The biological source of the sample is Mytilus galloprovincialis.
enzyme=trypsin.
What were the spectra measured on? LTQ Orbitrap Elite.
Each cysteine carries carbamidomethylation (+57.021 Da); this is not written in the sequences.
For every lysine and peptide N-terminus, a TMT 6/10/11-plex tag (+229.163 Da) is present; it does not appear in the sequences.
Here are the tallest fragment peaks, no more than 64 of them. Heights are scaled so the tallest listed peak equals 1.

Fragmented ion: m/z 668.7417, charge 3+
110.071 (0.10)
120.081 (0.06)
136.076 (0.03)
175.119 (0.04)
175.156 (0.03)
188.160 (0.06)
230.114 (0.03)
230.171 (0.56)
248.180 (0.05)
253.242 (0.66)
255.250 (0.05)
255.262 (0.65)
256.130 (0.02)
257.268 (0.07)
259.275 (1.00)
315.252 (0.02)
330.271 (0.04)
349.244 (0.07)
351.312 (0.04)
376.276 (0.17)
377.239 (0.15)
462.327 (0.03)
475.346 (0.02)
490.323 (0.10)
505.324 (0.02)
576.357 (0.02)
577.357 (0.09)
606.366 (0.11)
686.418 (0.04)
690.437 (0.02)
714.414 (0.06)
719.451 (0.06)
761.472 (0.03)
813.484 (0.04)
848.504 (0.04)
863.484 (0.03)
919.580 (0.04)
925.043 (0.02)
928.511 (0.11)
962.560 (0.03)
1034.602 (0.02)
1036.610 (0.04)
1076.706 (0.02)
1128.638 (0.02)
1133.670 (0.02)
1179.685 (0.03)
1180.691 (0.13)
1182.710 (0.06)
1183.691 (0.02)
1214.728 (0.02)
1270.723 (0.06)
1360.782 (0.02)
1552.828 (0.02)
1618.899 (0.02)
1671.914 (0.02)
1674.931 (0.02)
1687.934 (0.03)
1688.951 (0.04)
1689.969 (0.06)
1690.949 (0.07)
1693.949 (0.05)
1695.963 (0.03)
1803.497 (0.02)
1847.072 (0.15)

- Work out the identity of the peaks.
  y1 (376.276) | y2 (505.324) | y3 (606.366) | y4 (719.451) | y5 (1076.706) | b1 (377.239) | b2 (490.323) | b3 (577.357) | b4 (714.414) | b5 (813.484) | b6 (928.511) | a1 (349.244) | a2 (462.327) | a4 (686.418) | immonium H (110.071) | immonium F (120.081) | intact tag (230.171)

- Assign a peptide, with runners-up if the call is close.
  FLSHVDKITEK
Estimated confidence: high, 99%
Could also be: none

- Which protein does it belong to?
  thiopurine S-methyltransferase (MGAL_10B062599, A0A8B6DL36), residues 23 to 33.